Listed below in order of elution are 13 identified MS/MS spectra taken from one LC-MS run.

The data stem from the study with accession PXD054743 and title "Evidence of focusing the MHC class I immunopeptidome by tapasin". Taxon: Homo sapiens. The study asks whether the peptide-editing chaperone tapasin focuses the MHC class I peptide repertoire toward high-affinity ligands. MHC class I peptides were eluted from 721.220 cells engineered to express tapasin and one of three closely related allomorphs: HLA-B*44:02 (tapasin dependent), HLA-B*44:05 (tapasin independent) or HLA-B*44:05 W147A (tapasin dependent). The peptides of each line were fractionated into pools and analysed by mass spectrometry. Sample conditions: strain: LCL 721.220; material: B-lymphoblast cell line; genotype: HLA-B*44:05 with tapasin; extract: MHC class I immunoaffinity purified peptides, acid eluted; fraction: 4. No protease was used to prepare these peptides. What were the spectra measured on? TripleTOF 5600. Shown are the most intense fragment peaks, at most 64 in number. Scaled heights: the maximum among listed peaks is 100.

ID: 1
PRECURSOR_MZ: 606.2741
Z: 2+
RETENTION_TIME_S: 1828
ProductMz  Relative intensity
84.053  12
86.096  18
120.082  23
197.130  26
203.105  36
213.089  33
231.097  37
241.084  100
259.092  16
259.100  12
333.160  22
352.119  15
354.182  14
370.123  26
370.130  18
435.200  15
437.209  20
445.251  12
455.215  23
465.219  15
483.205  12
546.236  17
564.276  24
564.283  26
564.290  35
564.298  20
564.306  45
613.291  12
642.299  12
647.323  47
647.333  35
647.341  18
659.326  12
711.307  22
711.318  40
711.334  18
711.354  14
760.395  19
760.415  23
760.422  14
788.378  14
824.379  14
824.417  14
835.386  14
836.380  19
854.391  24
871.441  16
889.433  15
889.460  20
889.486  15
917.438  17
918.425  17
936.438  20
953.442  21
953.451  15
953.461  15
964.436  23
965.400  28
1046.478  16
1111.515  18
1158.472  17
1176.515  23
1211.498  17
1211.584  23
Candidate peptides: {"EEEIM(ox)RNQF": "99%"}
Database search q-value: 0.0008; Species: Homo sapiens; Neutral mass: 1210.534 Da
Identified fragments: 564.290 [y4] | 711.318 [y5] | 824.417 [y6] | 953.451 [y7] | 259.092 [b2] | 1046.478 [b8] | 647.323 [y5-CH4SO] | 760.415 [y6-CH4SO] | 936.438 [y7-NH3] | 241.084 [b2-H2O] | 370.123 [b3-H2O] | 483.205 [b4-H2O] | 231.097 [a2] | 86.096 [immonium L/I] | 120.082 [immonium F]

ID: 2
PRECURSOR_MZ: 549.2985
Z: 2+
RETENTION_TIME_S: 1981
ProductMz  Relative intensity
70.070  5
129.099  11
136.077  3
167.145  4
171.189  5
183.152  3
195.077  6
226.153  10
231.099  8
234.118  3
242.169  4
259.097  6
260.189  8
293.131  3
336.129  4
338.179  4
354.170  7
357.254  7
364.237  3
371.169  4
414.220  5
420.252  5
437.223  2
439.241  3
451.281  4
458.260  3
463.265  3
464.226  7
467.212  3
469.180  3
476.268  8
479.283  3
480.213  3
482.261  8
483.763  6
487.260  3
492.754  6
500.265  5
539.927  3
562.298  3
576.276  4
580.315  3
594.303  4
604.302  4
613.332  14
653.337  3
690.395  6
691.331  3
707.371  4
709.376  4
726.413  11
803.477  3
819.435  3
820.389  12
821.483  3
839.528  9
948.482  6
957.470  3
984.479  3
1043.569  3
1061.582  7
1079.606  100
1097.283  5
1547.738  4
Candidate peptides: {"EELLHSEKL": "99%"}
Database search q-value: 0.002; Species: Homo sapiens; Neutral mass: 1096.582 Da
Identified fragments: 476.268 [y4] | 613.332 [y5] | 726.413 [y6] | 420.252 [y7++] | 259.097 [b2] | 458.260 [y4-H2O] | 709.376 [y6-NH3] | 821.483 [y7-H2O] | 354.170 [b3-H2O] | 604.302 [b5-H2O] | 691.331 [b6-H2O] | 820.389 [b7-H2O] | 948.482 [b8-H2O] | 231.099 [a2] | 338.179 [int. LHS]

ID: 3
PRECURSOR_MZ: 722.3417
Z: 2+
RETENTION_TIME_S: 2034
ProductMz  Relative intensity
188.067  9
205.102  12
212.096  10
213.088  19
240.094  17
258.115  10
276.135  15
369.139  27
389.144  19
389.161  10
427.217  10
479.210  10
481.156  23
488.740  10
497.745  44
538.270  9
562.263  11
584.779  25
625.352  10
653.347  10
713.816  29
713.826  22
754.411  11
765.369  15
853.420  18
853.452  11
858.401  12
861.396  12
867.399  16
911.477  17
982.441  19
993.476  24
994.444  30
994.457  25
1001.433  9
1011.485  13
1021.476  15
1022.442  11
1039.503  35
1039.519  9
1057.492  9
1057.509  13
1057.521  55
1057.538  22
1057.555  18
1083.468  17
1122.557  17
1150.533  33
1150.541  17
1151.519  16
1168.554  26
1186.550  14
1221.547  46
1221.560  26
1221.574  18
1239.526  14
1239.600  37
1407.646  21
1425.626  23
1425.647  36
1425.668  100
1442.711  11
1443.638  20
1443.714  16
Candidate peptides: {"QEEPVRYHEAW": "99%"}
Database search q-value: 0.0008; Species: Homo sapiens; Neutral mass: 1442.669 Da
Identified fragments: 276.135 [y2] | 861.396 [y6] | 1057.521 [y8] | 1186.550 [y9] | 1039.503 [b8] | 1168.554 [b9] | 584.779 [b9++] | 1239.600 [b10] | 240.094 [b2-H2O] | 369.139 [b3-H2O] | 1021.476 [b8-H2O] | 1150.533 [b9-H2O] | 1151.519 [b9-NH3] | 1221.560 [b10-H2O] | 713.826 [precursor-NH3++]

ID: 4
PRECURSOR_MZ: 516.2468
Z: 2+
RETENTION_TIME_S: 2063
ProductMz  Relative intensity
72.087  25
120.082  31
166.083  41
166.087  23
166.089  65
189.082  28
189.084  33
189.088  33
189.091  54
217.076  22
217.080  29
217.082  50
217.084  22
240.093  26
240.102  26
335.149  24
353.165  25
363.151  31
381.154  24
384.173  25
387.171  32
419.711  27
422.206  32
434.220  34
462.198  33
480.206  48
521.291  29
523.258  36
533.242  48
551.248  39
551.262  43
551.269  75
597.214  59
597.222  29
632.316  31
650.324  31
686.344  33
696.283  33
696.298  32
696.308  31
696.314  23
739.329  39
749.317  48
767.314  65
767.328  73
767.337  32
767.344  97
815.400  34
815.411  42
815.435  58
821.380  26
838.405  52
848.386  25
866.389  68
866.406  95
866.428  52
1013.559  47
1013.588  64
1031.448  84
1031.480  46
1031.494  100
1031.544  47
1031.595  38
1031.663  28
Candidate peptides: {"SEEGGHVAVF": "99%"}
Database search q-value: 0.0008; Species: Homo sapiens; Neutral mass: 1030.479 Da
Identified fragments: 166.087 [y1] | 815.400 [y8] | 217.082 [b2] | 597.222 [b6] | 696.298 [b7] | 767.328 [b8] | 384.173 [b8++] | 866.406 [b9] | 749.317 [b8-H2O] | 848.386 [b9-H2O] | 189.088 [a2] | 838.405 [a9] | 1031.480 [precursor] | 120.082 [immonium F]

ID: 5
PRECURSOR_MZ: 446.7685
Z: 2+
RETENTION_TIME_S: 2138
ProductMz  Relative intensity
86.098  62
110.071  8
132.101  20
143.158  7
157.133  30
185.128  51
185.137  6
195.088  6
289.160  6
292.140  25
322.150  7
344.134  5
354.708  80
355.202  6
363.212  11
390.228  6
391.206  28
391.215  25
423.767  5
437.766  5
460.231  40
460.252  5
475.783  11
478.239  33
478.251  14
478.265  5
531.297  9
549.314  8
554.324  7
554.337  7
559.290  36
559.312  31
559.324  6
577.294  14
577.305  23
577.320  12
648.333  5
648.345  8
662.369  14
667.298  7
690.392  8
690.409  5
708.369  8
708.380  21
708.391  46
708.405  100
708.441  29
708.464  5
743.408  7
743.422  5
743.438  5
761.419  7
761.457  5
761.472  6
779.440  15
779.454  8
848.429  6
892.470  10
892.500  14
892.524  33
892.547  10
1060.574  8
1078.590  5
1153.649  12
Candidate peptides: {"IAPGHVSVI": "98%"}
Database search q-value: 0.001; Species: Homo sapiens; Neutral mass: 891.522 Da
Identified fragments: 132.101 [y1] | 554.324 [y5] | 708.405 [y7] | 354.708 [y7++] | 779.440 [y8] | 390.228 [y8++] | 185.128 [b2] | 662.369 [b7] | 761.419 [b8] | 690.392 [y7-H2O] | 743.422 [b8-H2O] | 157.133 [a2] | 437.766 [precursor-H2O++] | 892.524 [precursor] | 292.140 [int. PGH] | 391.206 [int. PGHV] | 478.239 [int. PGHVS] | 577.305 [int. PGHVSV] | 86.098 [immonium L/I] | 110.071 [immonium H]

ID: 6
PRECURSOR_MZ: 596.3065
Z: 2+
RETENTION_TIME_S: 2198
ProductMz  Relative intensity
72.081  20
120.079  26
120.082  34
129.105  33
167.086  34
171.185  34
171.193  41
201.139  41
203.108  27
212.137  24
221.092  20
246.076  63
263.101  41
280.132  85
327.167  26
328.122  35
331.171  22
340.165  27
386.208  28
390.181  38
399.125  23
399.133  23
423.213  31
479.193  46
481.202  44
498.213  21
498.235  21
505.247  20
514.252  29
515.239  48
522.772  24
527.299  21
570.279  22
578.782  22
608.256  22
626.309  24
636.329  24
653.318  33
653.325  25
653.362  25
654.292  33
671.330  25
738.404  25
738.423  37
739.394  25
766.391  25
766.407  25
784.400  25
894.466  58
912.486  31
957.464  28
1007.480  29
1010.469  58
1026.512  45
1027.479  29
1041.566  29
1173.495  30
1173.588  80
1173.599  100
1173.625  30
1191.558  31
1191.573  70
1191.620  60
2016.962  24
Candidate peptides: {"QEKEGVIQNF": "99%"}
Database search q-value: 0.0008; Species: Homo sapiens; Neutral mass: 1190.598 Da
Identified fragments: 280.132 [y2] | 386.208 [b3] | 515.239 [b4] | 671.330 [b6] | 912.486 [b8] | 1026.512 [b9] | 263.101 [y2-NH3] | 498.213 [b4-NH3] | 653.325 [b6-H2O] | 327.167 [b6-H2O++] | 766.407 [b7-H2O] | 894.466 [b8-H2O] | 505.247 [b9-NH3++] | 72.081 [immonium V] | 120.082 [immonium F]

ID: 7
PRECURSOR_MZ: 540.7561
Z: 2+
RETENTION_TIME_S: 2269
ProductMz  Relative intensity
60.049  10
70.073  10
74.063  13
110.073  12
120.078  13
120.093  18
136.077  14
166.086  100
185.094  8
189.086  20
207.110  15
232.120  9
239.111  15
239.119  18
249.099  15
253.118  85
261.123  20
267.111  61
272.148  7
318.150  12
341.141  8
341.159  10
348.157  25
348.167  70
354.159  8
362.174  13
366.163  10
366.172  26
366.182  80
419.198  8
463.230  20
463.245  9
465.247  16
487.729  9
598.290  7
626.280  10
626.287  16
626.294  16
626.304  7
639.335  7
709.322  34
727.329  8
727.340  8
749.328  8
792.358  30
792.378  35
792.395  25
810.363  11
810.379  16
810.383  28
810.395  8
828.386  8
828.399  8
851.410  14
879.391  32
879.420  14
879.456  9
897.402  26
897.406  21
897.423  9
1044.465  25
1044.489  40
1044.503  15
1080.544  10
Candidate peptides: {"HEVPYTTSF": "99%"}
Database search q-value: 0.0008; Species: Homo sapiens; Neutral mass: 1079.498 Da
Identified fragments: 166.086 [y1] | 253.118 [y2] | 267.111 [b2] | 366.182 [b3] | 463.230 [b4] | 232.120 [b4++] | 626.294 [b5] | 727.340 [b6] | 828.386 [b7] | 249.099 [b2-H2O] | 348.167 [b3-H2O] | 709.322 [b6-H2O] | 810.379 [b7-H2O] | 897.406 [b8-H2O] | 239.111 [a2] | 189.086 [int. TS] | 261.123 [int. PY] | 348.157 [int. YTT-H2O] | 362.174 [int. PYT] | 366.163 [int. YTT] | 110.073 [immonium H] | 120.078 [immonium F] | 136.077 [immonium Y]

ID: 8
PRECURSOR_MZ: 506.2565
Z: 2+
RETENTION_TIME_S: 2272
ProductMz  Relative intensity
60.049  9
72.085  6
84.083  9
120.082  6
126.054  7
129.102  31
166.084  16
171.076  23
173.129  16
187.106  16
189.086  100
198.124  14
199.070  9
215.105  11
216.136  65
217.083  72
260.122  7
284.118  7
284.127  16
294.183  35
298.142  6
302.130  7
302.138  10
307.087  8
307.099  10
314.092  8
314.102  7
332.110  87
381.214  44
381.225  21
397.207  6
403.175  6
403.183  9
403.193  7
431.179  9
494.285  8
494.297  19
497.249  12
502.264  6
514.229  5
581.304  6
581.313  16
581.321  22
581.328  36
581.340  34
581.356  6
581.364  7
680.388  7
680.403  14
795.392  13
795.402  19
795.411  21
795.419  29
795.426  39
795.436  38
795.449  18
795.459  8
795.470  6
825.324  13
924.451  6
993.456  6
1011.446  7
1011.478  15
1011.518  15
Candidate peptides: {"SEDVSISKF": "99%"}
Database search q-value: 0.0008; Species: Homo sapiens; Neutral mass: 1010.498 Da
Identified fragments: 166.084 [y1] | 294.183 [y2] | 381.214 [y3] | 494.297 [y4] | 581.328 [y5] | 680.403 [y6] | 795.426 [y7] | 924.451 [y8] | 217.083 [b2] | 332.110 [b3] | 431.179 [b4] | 199.070 [b2-H2O] | 314.102 [b3-H2O] | 189.086 [a2] | 403.183 [a4] | 497.249 [precursor-H2O++] | 187.106 [int. VS] | 198.124 [int. SK-H2O] | 215.105 [int. DV] | 216.136 [int. SK] | 284.127 [int. DVS-H2O] | 302.138 [int. DVS] | 120.082 [immonium F]

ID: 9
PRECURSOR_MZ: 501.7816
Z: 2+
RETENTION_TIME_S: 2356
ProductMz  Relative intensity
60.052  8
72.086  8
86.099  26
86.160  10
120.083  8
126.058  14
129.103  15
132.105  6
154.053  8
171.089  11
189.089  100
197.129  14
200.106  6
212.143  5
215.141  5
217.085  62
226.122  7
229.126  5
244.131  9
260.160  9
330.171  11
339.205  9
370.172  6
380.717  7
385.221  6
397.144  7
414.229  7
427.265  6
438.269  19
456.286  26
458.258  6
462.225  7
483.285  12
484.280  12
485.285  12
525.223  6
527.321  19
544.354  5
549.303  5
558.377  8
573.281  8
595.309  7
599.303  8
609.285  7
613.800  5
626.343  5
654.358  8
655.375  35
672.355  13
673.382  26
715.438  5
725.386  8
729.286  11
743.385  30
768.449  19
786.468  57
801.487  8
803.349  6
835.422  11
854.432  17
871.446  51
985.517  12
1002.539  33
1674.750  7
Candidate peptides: {"SELDKVAQI": "99%"}
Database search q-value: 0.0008; Species: Homo sapiens; Neutral mass: 1001.549 Da
Identified fragments: 260.160 [y2] | 673.382 [y6] | 786.468 [y7] | 458.258 [y8++] | 217.085 [b2] | 330.171 [b3] | 573.281 [b5] | 672.355 [b6] | 743.385 [b7] | 871.446 [b8] | 655.375 [y6-H2O] | 768.449 [y7-H2O] | 385.221 [y7-NH3++] | 654.358 [b6-H2O] | 725.386 [b7-H2O] | 854.432 [b8-NH3] | 189.089 [a2] | 1002.539 [precursor] | 414.229 [int. DKVA] | 427.265 [int. KVAQ] | 86.099 [immonium L/I]

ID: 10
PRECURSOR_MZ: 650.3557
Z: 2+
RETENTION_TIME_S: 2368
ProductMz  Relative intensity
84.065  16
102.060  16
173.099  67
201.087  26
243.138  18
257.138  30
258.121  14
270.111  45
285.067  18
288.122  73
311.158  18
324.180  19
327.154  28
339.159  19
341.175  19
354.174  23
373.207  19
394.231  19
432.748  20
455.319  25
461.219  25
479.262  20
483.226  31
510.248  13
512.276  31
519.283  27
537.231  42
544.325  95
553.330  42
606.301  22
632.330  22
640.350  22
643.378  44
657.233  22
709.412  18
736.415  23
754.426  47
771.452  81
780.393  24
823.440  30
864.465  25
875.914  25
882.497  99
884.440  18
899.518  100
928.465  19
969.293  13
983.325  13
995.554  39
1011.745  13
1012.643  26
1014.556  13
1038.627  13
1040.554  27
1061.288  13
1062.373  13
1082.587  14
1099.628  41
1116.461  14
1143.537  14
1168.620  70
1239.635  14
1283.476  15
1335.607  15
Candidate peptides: {"AESLQQVRQQL": "99%"}
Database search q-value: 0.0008; Species: Homo sapiens; Neutral mass: 1298.697 Da
Identified fragments: 544.325 [y4] | 643.378 [y5] | 771.452 [y6] | 899.518 [y7] | 1099.628 [y9] | 201.087 [b2] | 288.122 [b3] | 1040.554 [b9] | 1168.620 [b10] | 243.138 [y2-NH3] | 754.426 [y6-NH3] | 882.497 [y7-NH3] | 995.554 [y8-NH3] | 1082.587 [y9-NH3] | 270.111 [b3-H2O] | 512.276 [b9-NH3++]

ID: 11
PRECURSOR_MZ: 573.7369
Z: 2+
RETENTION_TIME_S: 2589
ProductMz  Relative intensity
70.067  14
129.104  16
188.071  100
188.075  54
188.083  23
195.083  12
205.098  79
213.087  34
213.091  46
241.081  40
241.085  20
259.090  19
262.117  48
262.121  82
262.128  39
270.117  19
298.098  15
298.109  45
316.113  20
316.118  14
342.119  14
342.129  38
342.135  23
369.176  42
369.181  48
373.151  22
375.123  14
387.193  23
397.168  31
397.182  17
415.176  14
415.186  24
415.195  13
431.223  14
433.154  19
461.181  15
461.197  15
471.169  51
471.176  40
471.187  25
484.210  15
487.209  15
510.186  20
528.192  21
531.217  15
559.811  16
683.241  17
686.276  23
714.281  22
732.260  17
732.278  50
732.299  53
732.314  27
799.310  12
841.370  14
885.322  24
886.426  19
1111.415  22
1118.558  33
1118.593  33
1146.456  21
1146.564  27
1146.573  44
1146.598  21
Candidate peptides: {"EEGVPDEEGW": "99%"}
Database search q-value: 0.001; Neutral mass: 1145.459 Da
Identified fragments: 205.098 [y1] | 262.117 [y2] | 732.278 [y6] | 259.090 [b2] | 316.113 [b3] | 415.186 [b4] | 373.151 [y3-H2O] | 714.281 [y6-H2O] | 241.081 [b2-H2O] | 298.098 [b3-H2O] | 397.168 [b4-H2O] | 1146.456 [precursor] | 342.129 [int. PDE] | 369.176 [int. GVPD] | 471.169 [int. PDEE] | 528.192 [int. PDEEG] | 70.067 [immonium P]

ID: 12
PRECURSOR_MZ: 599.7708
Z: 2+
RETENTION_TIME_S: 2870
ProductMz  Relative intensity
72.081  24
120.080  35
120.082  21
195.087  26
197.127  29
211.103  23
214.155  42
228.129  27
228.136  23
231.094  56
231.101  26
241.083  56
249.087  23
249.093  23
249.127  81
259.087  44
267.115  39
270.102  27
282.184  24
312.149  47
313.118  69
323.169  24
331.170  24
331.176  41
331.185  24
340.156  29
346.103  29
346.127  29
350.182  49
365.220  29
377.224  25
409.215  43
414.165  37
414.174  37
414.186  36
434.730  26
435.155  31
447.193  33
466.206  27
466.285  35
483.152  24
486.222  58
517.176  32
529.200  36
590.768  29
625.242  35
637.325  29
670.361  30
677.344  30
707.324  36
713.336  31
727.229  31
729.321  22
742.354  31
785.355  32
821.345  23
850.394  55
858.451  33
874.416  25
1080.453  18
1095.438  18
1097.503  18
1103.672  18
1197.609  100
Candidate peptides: {"EEVQLADTM(ox)F": "90%"}
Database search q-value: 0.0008; Species: Homo sapiens; Neutral mass: 1197.527 Da
Identified fragments: 313.118 [y2] | 414.165 [y3] | 529.200 [y4] | 259.087 [b2] | 486.222 [b4] | 785.355 [b7] | 241.083 [b2-H2O] | 340.156 [b3-H2O] | 231.101 [a2] | 590.768 [precursor-H2O++] | 72.081 [immonium V] | 120.080 [immonium F]

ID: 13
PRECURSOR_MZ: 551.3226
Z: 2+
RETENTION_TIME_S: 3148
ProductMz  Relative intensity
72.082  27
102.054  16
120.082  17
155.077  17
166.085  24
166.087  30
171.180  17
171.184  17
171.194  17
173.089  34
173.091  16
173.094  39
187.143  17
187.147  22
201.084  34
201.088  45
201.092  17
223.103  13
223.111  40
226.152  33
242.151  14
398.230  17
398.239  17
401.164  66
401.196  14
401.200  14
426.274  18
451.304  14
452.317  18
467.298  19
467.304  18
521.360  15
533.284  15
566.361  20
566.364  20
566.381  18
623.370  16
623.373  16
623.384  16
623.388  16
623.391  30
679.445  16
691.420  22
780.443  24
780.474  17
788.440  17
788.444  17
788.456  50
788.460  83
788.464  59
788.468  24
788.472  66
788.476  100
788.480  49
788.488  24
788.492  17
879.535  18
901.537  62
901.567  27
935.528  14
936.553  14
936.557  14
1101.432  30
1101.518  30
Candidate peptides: {"AELPKLQVGF": "99%"}
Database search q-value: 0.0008; Species: Homo sapiens; Neutral mass: 1100.631 Da
Identified fragments: 166.087 [y1] | 223.111 [y2] | 691.420 [y6] | 788.468 [y7] | 901.537 [y8] | 201.088 [b2] | 780.474 [b7] | 879.535 [b8] | 936.553 [b9] | 173.091 [a2] | 72.082 [immonium V] | 102.054 [immonium E] | 120.082 [immonium F]